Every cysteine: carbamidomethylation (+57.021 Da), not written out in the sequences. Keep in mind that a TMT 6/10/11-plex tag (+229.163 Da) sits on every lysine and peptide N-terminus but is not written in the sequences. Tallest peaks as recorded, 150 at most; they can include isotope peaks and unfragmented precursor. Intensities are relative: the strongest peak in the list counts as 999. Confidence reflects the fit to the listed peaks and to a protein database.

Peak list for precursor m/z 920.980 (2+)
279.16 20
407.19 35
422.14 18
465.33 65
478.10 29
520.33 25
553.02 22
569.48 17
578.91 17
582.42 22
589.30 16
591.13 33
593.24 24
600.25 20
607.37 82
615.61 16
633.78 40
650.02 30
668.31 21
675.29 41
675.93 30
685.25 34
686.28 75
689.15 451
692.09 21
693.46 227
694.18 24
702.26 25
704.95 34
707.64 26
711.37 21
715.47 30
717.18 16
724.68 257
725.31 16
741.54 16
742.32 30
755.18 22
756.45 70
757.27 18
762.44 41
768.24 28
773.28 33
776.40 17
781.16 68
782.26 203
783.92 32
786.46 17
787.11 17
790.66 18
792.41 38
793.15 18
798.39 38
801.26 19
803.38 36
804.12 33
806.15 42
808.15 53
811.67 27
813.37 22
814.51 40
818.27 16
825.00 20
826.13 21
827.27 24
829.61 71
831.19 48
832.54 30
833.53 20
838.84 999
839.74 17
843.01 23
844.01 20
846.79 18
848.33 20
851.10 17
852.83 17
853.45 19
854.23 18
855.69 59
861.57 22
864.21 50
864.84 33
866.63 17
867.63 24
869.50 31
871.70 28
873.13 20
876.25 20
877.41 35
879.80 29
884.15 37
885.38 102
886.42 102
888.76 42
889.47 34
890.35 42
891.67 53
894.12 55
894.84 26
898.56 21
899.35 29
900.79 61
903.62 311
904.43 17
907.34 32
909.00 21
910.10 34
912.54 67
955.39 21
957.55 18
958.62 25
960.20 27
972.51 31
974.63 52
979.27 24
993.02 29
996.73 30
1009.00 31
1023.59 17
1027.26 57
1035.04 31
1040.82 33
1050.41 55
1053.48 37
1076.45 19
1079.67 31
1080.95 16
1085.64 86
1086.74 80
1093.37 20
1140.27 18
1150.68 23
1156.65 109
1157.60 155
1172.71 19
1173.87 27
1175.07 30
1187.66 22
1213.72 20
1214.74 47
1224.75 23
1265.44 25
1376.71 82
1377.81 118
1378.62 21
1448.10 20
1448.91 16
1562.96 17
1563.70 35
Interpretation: IQEGVESLAGYADIF
Probability correct: 0.50
Peaks accounted for:
y4: 465.33
b3-H2O: 582.42
b3: 600.25
y6: 685.25
b6-H2O: 867.63
y8: 869.50
b6: 885.38
b7: 972.51
b8 or y10: 1085.64
b9: 1156.65
b10: 1213.72
b11: 1376.71

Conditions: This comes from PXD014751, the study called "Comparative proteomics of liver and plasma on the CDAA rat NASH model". The material is from Rattus norvegicus. Conditions of this sample: strain: Han Wistar (RjHan:WI); time: 12 weeks on diet; diet: CDAA and CSAA animals mixed in one TMT plex. Digestion enzyme: trypsin. Instrument and fragmentation method: Orbitrap Fusion Lumos, CID. Fragments were measured at unit resolution, so match them within 0.5 m/z.